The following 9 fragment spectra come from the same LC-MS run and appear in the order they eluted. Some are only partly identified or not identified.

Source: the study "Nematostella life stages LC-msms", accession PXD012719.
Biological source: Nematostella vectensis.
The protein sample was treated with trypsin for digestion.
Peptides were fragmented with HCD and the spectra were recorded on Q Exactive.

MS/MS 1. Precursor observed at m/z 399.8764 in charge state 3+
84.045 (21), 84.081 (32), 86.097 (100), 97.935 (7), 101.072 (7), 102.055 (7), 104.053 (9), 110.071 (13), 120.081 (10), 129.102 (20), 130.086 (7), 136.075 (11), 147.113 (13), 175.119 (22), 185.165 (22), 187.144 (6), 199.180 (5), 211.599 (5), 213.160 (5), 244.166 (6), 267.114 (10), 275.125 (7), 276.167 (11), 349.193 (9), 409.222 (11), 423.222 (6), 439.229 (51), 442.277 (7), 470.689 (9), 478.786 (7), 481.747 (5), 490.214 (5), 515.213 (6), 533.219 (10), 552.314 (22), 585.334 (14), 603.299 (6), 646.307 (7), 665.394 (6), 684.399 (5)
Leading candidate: (+43.01)-HHSQLIYTR (confidence 0.45)
Identified fragments: [(84.045, "Imm-Q-NH3"), (86.097, "Imm-L/I"), (101.072, "Imm-Q"), (110.071, "Imm-H"), (136.075, "Imm-Y"), (175.119, "y1"), (267.114, "b4²⁺"), (276.167, "y2"), (439.229, "y3"), (515.213, "b4-H2O"), (533.219, "b4"), (552.314, "y4"), (646.307, "b5"), (665.394, "y5")]

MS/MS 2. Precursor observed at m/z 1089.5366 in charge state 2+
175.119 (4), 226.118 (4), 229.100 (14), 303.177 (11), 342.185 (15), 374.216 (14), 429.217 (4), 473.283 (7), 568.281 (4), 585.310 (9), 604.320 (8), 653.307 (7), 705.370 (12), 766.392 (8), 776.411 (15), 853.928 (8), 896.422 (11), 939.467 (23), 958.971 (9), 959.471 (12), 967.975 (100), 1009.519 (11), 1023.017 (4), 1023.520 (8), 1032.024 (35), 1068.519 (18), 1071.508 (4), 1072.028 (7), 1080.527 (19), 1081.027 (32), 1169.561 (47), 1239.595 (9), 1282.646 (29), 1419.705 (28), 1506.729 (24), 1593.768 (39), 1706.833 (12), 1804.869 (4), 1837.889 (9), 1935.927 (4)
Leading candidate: DKPMLSSHLTEYATMVAAGR (confidence 0.75)
Identified fragments: [(175.119, "y1"), (226.118, "b2-H2O"), (229.100, "internal PM"), (303.177, "y3"), (342.185, "internal PML"), (374.216, "y4"), (429.217, "internal PMLS"), (473.283, "y5"), (568.281, "b5-NH3"), (585.310, "b5"), (604.320, "y6"), (653.307, "internal PMLSSH"), (705.370, "y7"), (776.411, "y8"), (853.928, "y16²⁺"), (896.422, "b8"), (939.467, "y9"), (958.971, "y18-H2O²⁺"), (959.471, "y18-NH3²⁺"), (967.975, "y18²⁺"), (1009.519, "b9"), (1023.017, "y19-H2O²⁺"), (1023.520, "y19-NH3²⁺"), (1032.024, "y19²⁺"), (1068.519, "y10"), (1080.527, "p-H2O²⁺"), (1081.027, "p-NH3²⁺"), (1169.561, "y11"), (1239.595, "b11"), (1282.646, "y12"), (1419.705, "y13"), (1506.729, "y14"), (1593.768, "y15"), (1706.833, "y16"), (1804.869, "b16"), (1837.889, "y17")]

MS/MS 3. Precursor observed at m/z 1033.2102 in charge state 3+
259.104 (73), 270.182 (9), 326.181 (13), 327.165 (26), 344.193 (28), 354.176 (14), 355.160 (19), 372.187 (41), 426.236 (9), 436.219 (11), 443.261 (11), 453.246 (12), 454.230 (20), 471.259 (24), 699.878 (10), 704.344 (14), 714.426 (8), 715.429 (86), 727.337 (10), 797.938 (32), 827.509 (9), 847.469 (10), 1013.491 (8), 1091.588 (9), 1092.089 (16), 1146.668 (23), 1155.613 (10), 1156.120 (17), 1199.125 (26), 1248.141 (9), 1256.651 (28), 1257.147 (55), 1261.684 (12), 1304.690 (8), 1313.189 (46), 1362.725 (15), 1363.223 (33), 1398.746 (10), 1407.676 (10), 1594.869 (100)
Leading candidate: SNGLVIDSGATQTSAVPVHDGYVLQQAIVR as its M+2 isotope (confidence 0.90)
Identified fragments: [(259.104, "b3"), (270.182, "internal GLV"), (344.193, "a4"), (354.176, "b4-H2O"), (355.160, "b4-NH3"), (372.187, "b4"), (443.261, "a5"), (453.246, "b5-H2O"), (454.230, "b5-NH3"), (471.259, "b5"), (699.878, "y12²⁺"), (714.426, "y6"), (715.429, "y6+i"), (797.938, "y14²⁺"), (827.509, "y7"), (847.469, "y15²⁺"), (1091.588, "y20²⁺"), (1092.089, "y20²⁺+i"), (1146.668, "y10"), (1155.613, "y22²⁺"), (1156.120, "y22²⁺+i"), (1199.125, "y23²⁺"), (1248.141, "y24-NH3²⁺"), (1256.651, "y24²⁺"), (1257.147, "y24²⁺+i"), (1261.684, "y11"), (1304.690, "y25-NH3²⁺"), (1313.189, "y25²⁺"), (1362.725, "y26²⁺"), (1363.223, "y26²⁺+i"), (1398.746, "y12"), (1594.869, "y14")]

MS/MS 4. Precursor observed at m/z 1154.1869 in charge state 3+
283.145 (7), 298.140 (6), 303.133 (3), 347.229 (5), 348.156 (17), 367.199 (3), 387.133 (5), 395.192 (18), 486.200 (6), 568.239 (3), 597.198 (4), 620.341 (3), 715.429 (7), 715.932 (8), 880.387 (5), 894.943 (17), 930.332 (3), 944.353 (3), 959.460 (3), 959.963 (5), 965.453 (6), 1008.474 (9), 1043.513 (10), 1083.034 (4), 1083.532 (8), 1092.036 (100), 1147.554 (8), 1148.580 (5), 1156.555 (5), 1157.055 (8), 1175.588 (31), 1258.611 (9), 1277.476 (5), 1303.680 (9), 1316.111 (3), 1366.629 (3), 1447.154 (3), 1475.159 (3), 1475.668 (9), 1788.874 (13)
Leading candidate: AEFYGC(+57.02)TDGFEPPAEPEC(+57.02)VKPLGC(+57.02)QC(+57.02)LSIK as its M+1 isotope (confidence 0.99)
Identified fragments: [(298.140, "internal PAE"), (347.229, "y3"), (348.156, "b3"), (387.133, "internal PEC(+57.02)"), (395.192, "internal EPPA"), (486.200, "internal PEC(+57.02)V"), (568.239, "b5"), (620.341, "y5"), (894.943, "y15²⁺"), (944.353, "b8"), (959.460, "y16²⁺"), (959.963, "y16²⁺+i"), (965.453, "y8"), (1043.513, "y18²⁺"), (1083.034, "y19-H2O²⁺"), (1083.532, "y19-NH3²⁺"), (1092.036, "y19²⁺"), (1147.554, "y20-H2O²⁺"), (1156.555, "y20²⁺"), (1157.055, "y20²⁺+i"), (1175.588, "y10"), (1258.611, "y22²⁺"), (1277.476, "b11"), (1303.680, "y11"), (1316.111, "y23²⁺"), (1366.629, "y24²⁺"), (1475.159, "y26²⁺"), (1475.668, "y26²⁺+i"), (1788.874, "y15")]

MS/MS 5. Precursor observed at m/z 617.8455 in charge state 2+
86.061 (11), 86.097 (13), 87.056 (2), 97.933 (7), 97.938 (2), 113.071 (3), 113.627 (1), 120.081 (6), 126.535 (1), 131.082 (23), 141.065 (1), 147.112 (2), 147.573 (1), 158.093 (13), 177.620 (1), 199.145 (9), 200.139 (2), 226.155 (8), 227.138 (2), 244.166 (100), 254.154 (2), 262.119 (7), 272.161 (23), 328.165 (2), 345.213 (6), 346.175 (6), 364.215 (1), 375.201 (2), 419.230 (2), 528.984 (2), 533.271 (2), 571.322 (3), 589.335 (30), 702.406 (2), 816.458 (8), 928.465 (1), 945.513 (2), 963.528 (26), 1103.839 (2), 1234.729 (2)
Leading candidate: (+57.02)-TLFNIPFTPK (confidence 0.70)
Identified fragments: [(86.097, "Imm-L/I"), (87.056, "Imm-N"), (120.081, "Imm-F"), (131.082, "a1"), (147.112, "y1"), (226.155, "y2-H2O"), (227.138, "y2-NH3"), (244.166, "y2"), (262.119, "internal FN"), (272.161, "b2"), (328.165, "internal PFT-H2O"), (345.213, "y3"), (346.175, "internal PFT"), (375.201, "internal LFN"), (419.230, "b3"), (533.271, "b4"), (571.322, "y5-H2O"), (589.335, "y5"), (816.458, "y7"), (945.513, "y8-H2O"), (963.528, "y8")]

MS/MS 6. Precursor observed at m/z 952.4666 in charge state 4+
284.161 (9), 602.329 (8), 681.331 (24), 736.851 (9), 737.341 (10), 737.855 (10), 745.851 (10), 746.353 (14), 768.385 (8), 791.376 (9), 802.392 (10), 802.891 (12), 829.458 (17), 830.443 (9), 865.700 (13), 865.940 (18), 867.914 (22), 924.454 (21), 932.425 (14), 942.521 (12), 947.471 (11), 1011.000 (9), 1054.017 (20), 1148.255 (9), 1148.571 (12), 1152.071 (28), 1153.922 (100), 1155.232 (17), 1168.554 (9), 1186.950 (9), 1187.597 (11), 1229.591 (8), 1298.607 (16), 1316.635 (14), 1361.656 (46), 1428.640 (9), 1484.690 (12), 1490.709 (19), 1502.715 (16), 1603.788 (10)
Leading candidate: LQDYGFHAPTVSWPVSTALMIEPTESESKAELDR as its M+2 isotope (confidence 0.90)
Identified fragments: [(284.161, "internal PVS"), (681.331, "y12²⁺"), (736.851, "y13-H2O²⁺"), (737.341, "y13-NH3²⁺"), (745.851, "y13²⁺"), (746.353, "y13²⁺+i"), (768.385, "y21³⁺"), (791.376, "b14-H2O²⁺"), (802.392, "y14²⁺"), (802.891, "y14²⁺+i"), (867.914, "y15²⁺"), (924.454, "y16²⁺"), (932.425, "b8"), (947.471, "y8"), (1054.017, "y19²⁺"), (1152.071, "y21²⁺"), (1229.591, "b11"), (1298.607, "b12-H2O"), (1316.635, "b12"), (1361.656, "y12"), (1484.690, "b13-H2O"), (1490.709, "y13"), (1502.715, "b13"), (1603.788, "y14")]

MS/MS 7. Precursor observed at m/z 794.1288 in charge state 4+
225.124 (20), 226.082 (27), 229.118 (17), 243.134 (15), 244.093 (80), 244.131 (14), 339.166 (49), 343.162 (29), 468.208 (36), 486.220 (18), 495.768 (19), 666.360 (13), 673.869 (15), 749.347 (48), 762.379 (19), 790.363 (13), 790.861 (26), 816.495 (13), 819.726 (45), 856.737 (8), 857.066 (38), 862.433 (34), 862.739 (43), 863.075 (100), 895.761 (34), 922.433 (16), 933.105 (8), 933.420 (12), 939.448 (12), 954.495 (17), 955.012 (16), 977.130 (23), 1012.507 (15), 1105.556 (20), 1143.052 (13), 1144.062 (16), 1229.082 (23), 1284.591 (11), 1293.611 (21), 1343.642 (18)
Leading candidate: EINEVEGDFDDYRQEILDKLGEEMVGK as its M+3 isotope (confidence 0.90)
Identified fragments: [(225.124, "b2-H2O"), (226.082, "internal NE-H2O"), (229.118, "internal EV"), (243.134, "b2"), (244.093, "internal NE"), (244.131, "internal DK"), (339.166, "b3-H2O"), (343.162, "internal NEV"), (468.208, "b4-H2O"), (486.220, "b4"), (495.768, "y9²⁺"), (666.360, "y12²⁺"), (749.347, "y7"), (762.379, "y19³⁺"), (819.726, "y21³⁺"), (862.433, "y8"), (862.739, "y22³⁺"), (863.075, "y22³⁺+i"), (895.761, "y23³⁺"), (954.495, "y16²⁺"), (1105.556, "y10"), (1143.052, "y19²⁺"), (1229.082, "y21²⁺"), (1284.591, "y22-H2O²⁺"), (1293.611, "y22²⁺")]

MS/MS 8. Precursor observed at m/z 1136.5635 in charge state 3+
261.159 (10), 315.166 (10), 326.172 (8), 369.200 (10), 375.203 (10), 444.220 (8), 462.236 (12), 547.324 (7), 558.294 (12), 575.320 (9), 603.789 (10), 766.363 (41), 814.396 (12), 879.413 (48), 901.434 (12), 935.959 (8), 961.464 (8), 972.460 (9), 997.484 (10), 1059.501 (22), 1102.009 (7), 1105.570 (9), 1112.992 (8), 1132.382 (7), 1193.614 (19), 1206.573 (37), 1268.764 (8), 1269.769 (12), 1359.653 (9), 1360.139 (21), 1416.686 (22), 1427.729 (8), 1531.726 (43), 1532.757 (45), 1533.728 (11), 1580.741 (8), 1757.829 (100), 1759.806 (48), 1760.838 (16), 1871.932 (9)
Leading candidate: IFNSLLGAQ(+0.98)ESVEFLPEPEVFSASSLNMHGR as its M+1 isotope (confidence 0.80) / IFNSLLGAQESVEFLPEPEVFSASSLNMHGR as its M+2 isotope (confidence 0.10)
The extra dalton could be deamidation or an isotope peak.
Identified fragments (best match): [(261.159, "b2"), (315.166, "internal NSL"), (326.172, "internal PEV"), (369.200, "y3"), (375.203, "b3"), (444.220, "b4-H2O"), (462.236, "b4"), (547.324, "a5"), (558.294, "b5-NH3"), (575.320, "b5"), (603.789, "y11²⁺"), (766.363, "y14²⁺"), (814.396, "y7"), (879.413, "y16²⁺"), (901.434, "y8"), (935.959, "y17²⁺"), (972.460, "y9"), (1059.501, "y10"), (1206.573, "y11"), (1360.139, "y25²⁺"), (1416.686, "y26²⁺"), (1531.726, "y14"), (1757.829, "y16")]

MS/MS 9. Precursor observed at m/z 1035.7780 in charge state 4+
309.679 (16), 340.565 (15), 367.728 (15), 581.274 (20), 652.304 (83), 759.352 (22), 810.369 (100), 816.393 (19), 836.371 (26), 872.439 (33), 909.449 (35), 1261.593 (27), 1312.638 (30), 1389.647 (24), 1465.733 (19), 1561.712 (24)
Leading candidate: SHIGDADYIAAFQQILLPIAYEFDPDIVLVSAGFDSAR as its M+2 isotope (confidence 0.60)
Identified fragments: [(581.274, "b6"), (652.304, "y6"), (759.352, "b14²⁺"), (810.369, "y8"), (872.439, "b16²⁺"), (909.449, "y9"), (1261.593, "b12"), (1389.647, "b13")]